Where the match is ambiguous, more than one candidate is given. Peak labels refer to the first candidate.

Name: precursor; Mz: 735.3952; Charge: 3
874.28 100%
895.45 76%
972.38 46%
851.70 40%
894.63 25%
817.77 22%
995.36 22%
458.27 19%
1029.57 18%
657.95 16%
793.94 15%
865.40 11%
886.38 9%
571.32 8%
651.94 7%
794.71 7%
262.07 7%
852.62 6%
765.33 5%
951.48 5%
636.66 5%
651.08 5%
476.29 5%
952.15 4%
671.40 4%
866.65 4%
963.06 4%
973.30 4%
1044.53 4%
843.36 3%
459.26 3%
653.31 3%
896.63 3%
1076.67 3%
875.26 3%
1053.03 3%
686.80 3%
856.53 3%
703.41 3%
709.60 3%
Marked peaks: {"262.07": "y2", "458.27": "y4", "571.32": "y5", "671.40": "b6", "1044.53": "b9", "636.66": "b11 2+", "874.28": "b15 2+", "972.38": "b17 2+", "817.77": "b14 2+ or y14 2+", "865.40": "b15-H2O 2+ or b15-NH3 2+", "459.26": "y4 iso1"}
Sequence: EQRVGTPLYNIKAYLPVNE
Reliability: probable, 90%
Formula: C100H158N26O30
Mass error: +0.0 ppm
Explained intensity: 43%
Cleavages seen: 6 of 18
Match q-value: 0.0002
From protein: Elongation factor 2 (eft201, O14460)
Residues: 758-776
Taxon: Schizosaccharomyces pombe
Measured neutral mass: 2203.164 Da
Residues the ladder does not order: E1-T6, P7-Y9, N10-I11, K12-Y14, P16-V17, N18-E19

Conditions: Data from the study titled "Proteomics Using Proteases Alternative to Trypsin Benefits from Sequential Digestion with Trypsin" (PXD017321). Biological source: Schizosaccharomyces pombe OY26. The sample: strain: oy26; material: whole cell lysate; extract: in-gel digest with GluC. Digested with Glu-C. Note that the data were acquired on LTQ Orbitrap Elite with CID fragmentation. The fragment scans are low resolution (about ±0.5 m/z).